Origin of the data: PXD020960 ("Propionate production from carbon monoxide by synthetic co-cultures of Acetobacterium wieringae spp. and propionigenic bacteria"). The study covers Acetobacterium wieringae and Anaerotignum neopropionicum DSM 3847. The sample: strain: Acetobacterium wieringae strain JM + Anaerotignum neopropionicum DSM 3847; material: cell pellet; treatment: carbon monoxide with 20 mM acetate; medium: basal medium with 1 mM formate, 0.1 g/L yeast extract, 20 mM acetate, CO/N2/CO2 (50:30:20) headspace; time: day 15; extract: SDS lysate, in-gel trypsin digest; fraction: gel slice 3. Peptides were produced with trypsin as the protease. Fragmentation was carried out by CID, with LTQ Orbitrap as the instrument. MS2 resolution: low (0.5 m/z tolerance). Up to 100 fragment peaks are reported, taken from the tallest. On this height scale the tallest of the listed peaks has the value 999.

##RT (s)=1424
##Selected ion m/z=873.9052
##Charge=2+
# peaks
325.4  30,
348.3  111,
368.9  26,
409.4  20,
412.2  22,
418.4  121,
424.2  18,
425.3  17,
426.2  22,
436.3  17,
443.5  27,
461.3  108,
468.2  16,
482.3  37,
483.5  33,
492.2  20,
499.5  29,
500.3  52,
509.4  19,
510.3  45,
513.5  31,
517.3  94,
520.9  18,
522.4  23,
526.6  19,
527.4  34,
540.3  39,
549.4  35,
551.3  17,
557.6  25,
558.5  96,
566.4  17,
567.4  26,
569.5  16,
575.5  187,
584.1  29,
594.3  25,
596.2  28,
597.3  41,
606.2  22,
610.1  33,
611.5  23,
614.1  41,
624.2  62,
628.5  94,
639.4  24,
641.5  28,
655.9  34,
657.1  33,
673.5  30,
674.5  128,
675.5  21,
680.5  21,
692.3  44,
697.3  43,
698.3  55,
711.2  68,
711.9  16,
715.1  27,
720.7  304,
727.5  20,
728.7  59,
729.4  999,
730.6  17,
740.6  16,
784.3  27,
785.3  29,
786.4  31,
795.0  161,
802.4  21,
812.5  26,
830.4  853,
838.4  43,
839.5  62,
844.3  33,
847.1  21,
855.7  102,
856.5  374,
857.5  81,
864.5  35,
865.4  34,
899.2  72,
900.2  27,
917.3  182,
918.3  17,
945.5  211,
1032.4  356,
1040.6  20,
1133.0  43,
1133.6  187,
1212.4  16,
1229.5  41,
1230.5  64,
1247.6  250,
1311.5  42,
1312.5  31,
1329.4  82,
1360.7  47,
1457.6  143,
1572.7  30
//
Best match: TGMPINTSDPSEVGADR
Match confidence: 99%
Explained intensity: 56%
Cleavages seen: 11 of 16
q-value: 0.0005
Protein: Type III pantothenate kinase (coaX, A0A5D0WJH4)
Position in protein: 94-110
Observed mass: 1745.796 Da
Residues the ladder does not order: T1-G2, P10-E12, G14-D16
Peak assignments:
- y4, 418.4
- y5, 517.3
- y8, 830.4
- y9, 945.5
- y10, 1032.4
- y11, 1133.6
- y12, 1247.6
- y13, 1360.7
- y14^2, 729.4
- y15^2, 795.0
- b8, 802.4
- b9, 917.3
- b13, 1329.4
- b16, 1572.7
- y6-18, 628.5
- y8-18, 812.5
- y11-18^2, 558.5
- y12-18, 1229.5
- b5-18, 482.3
- b6-18, 596.2
- b6-17, 597.3
- b7-18, 697.3
- b7-17, 698.3
- b8-18, 784.3
- b8-17, 785.3
- b13-18, 1311.5
- y14 or b15, 1457.6
- b9 13C, 918.3